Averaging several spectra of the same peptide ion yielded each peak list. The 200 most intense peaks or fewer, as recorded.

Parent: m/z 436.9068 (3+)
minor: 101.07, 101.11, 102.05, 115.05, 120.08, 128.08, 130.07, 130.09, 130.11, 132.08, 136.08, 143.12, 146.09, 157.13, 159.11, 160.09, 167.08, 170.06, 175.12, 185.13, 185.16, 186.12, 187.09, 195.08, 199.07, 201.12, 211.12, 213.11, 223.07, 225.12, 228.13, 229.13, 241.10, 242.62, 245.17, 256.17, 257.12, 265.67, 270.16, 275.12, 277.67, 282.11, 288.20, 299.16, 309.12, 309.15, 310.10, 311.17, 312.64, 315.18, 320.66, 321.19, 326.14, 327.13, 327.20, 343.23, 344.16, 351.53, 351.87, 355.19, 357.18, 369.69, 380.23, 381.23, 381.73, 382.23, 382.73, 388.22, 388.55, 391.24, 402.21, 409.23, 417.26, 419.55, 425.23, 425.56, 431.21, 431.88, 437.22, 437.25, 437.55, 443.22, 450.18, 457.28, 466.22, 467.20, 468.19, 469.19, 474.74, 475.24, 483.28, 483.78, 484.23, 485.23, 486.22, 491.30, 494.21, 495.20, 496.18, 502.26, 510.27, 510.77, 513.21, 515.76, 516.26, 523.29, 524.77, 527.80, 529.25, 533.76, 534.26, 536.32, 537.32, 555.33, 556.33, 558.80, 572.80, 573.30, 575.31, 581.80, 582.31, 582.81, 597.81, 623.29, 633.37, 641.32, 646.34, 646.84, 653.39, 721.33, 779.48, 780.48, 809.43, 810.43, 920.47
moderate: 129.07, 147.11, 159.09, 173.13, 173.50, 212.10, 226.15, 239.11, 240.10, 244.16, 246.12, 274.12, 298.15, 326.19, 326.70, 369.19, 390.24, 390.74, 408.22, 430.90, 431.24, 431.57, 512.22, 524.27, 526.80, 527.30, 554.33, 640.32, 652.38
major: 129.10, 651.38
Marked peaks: y1 (147.11), y2 (244.16), y3 (343.23), y4 (457.28), y5 (554.33), y5++ (277.67), y6 (651.38), y6++ (326.19), y7 (779.48), y7++ (390.24), y8++ (483.28), y9++ (526.80), y9+++ (351.53), b2 (257.12), b3 (344.16), b10++ (581.80), y1-H2O (129.10), y1-NH3 (130.09), y2-H2O (226.15), y7-NH3++ (381.73), b2-H2O (239.11), b2-NH3 (240.10), b3-H2O (326.14), b3-NH3 (327.13), b4-H2O (512.22), b4-NH3 (513.21), b5-H2O (640.32), b5-H2O++ (320.66), b6-H2O++ (369.19), b8-H2O++ (474.74), b9-H2O++ (524.27), b10-H2O++ (572.80), a1 (101.07), a2 (229.13), p-H2O+++ (430.90), int(PN) (212.10), int(SW-CO) (246.12), int(SW) (274.12), int(PPN) (309.15), int(PNV) (311.17), int(WK) (315.18), int(SWK) (402.21), int(PPNV) (408.22), int(KPPN) (437.25), immonium K (101.11), immonium W (159.09), y1-H2O isotope (130.11), immonium W isotope (160.09), int(PN) isotope (213.11), b2-NH3 isotope (241.10), y2 isotope (245.17), int(SW) isotope (275.12), y6++ isotope (326.70), y6++ 2nd isotope (327.20), y9+++ isotope (351.87), b6-H2O++ isotope (369.69), y7-NH3++ isotope (382.23), y7-NH3++ 2nd isotope (382.73), y7++ isotope (390.74), y7++ 2nd isotope (391.24), int(PPNV) isotope (409.23), p-H2O+++ isotope (431.24), p-H2O+++ 2nd isotope (431.57), b8-H2O++ isotope (475.24), y8++ isotope (483.78), b9-H2O++ isotope (524.77), y9++ isotope (527.30), y9++ 2nd isotope (527.80), y5 isotope (555.33), y5 2nd isotope (556.33), b10-H2O++ isotope (573.30), b10++ isotope (582.31), b10++ 2nd isotope (582.81), b5-H2O isotope (641.32), y6 isotope (652.38), y6 2nd isotope (653.39), y7 isotope (780.48)
Peptide matches:
#1 QQSWKPPNVPK (confident)
Modifications: none
Calculated mass: 1307.6986 Da
Explained intensity: 73%
Organism: Homo sapiens
Residues whose order the peaks leave open: none

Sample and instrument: The biological material was derived from Homo sapiens. MS/MS fragmentation: HCD.